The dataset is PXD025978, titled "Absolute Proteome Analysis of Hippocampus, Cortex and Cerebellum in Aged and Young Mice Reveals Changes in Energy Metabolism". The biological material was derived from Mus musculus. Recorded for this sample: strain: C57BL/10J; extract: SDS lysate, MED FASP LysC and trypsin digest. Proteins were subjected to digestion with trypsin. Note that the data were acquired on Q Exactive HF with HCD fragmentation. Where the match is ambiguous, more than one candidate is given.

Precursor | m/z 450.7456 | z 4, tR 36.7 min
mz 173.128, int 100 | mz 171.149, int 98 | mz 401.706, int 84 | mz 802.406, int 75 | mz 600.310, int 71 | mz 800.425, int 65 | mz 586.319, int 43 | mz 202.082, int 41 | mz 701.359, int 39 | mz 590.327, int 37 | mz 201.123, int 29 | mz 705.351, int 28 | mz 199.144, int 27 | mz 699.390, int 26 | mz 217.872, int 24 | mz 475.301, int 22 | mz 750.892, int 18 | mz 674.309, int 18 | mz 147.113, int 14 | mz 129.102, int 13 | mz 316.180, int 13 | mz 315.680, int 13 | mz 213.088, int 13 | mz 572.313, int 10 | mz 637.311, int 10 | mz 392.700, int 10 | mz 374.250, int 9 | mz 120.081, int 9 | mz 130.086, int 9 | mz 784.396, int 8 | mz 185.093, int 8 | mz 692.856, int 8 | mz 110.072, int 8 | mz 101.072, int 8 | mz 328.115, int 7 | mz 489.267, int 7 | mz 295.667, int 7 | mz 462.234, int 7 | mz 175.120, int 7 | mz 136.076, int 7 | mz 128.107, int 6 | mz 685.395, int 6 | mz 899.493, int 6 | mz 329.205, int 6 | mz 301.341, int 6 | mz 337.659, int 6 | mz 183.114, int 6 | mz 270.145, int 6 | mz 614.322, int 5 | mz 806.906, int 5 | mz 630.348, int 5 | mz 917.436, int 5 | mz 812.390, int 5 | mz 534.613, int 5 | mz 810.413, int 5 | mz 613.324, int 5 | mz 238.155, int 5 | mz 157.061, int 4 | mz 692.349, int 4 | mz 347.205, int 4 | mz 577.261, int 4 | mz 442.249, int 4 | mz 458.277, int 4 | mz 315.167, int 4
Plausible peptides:
#1 VVTVTRNLDPDDTARK (confidence 0.99)
Protein match: SH3 and multiple ankyrin repeat domains protein 2 (Shank2, Q80Z38)
Peaks accounted for: [(129.102, "y1-H2O"), (130.086, "y1-NH3"), (147.113, "y1"), (171.149, "a2"), (173.128, "internal-VT-CO"), (183.114, "internal-VT-H2O"), (185.093, "internal-DP-CO"), (199.144, "b2"), (201.123, "internal-VT"), (213.088, "internal-DP"), (238.155, "y4++"), (295.667, "y5++"), (328.115, "internal-DPD"), (374.250, "y3"), (392.700, "y7-H2O++"), (401.706, "y7++"), (458.277, "y4-NH3"), (475.301, "y4"), (534.613, "y14+++"), (572.313, "y5-H2O"), (590.327, "y5"), (692.349, "y12-H2O++"), (701.359, "y12++"), (705.351, "y6"), (750.892, "y13++"), (784.396, "y7-H2O"), (802.406, "y7"), (917.436, "y8")]